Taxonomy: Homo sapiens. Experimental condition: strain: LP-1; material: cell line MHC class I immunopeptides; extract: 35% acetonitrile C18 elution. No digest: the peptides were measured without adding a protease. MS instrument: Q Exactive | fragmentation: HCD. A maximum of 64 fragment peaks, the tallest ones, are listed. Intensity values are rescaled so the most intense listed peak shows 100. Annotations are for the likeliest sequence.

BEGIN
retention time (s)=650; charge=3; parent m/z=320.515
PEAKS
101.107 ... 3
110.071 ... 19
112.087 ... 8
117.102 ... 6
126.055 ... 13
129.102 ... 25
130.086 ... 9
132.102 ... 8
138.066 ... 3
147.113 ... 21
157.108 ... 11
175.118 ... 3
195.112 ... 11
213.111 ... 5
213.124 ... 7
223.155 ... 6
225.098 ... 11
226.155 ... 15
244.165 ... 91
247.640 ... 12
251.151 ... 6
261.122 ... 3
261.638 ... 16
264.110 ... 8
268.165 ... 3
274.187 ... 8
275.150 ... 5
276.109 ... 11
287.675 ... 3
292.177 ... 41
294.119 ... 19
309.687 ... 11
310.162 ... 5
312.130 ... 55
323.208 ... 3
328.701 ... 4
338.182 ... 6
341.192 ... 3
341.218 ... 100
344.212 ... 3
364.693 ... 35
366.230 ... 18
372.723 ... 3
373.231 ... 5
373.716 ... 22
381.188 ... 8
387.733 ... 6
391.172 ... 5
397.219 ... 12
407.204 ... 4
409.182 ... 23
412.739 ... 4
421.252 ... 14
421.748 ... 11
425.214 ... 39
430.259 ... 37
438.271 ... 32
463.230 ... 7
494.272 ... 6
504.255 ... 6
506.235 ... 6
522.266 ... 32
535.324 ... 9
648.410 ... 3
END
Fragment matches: 101.107 immonium K, 110.071 immonium H, 129.102 y1-H2O, 130.086 y1-NH3, 147.113 y1, 195.112 internal-PP, 213.111 b4²⁺, 223.155 internal-HL-CO, 225.098 internal-SH, 226.155 y2-H2O, 244.165 y2, 251.151 internal-HL, 261.638 b5²⁺, 268.165 y5²⁺, 294.119 b3-H2O, 310.162 b6²⁺, 312.130 b3, 323.208 y3-H2O, 338.182 internal-SHL, 341.218 y3, 397.219 a4, 407.204 b4-H2O, 425.214 b4, 438.271 y4, 494.272 a5, 504.255 b5-H2O, 522.266 b5, 535.324 y5, 648.410 y6
Sequences that fit:
#1 SSHLPPPPK, 99%
Molecular formula: C44H70N12O12
Calculated monoisotopic mass: 958.5236 Da
Matched intensity: 60%
Bond coverage: 6 of 8
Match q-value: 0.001
Organism: Homo sapiens
Neutral mass: 958.523 Da